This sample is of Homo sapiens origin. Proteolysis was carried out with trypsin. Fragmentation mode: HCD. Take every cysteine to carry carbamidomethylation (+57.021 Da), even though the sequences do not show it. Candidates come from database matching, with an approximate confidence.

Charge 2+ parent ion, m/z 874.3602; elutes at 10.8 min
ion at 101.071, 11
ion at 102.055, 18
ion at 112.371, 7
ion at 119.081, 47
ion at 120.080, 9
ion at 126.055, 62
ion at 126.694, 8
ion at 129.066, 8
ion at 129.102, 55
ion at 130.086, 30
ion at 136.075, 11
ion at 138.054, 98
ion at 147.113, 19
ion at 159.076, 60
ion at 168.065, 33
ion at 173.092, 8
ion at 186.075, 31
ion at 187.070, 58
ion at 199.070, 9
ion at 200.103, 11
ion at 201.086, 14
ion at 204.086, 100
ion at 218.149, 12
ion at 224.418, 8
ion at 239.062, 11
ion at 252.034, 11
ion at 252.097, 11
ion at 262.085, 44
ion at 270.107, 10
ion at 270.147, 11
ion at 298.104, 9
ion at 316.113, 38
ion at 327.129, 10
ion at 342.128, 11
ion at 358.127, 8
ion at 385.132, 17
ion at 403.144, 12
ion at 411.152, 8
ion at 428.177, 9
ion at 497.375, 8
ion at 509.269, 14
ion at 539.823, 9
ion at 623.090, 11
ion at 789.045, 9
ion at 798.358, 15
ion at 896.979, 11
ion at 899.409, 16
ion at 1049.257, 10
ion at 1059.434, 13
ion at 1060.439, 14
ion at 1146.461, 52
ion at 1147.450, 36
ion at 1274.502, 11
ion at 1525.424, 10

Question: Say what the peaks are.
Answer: 147.11: y1 | 218.15: y2 | 509.27: y5 | 798.36: y8 | 899.41: y9 | 1059.43: y10 | 1146.46: y11 | 187.07: b2 | 316.11: b3 | 403.14: b4 | 129.10: y1-H2O | 130.09: y1-NH3 | 298.10: b3-H2O | 385.13: b4-H2O | 159.08: a2 | 101.07: immonium Q | 102.06: immonium E | 120.08: immonium F | 1060.44: y10 iso1

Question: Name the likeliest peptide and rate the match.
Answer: DAESAQSCTDSSGSFAK
Conf.: almost certain, 99%

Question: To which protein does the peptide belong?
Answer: Semaphorin-6D (SEMA6D, Q8NFY4), residues 700 to 716.

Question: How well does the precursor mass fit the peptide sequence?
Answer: That is an error of +3.2 ppm, since the calculated m/z is 874.3574.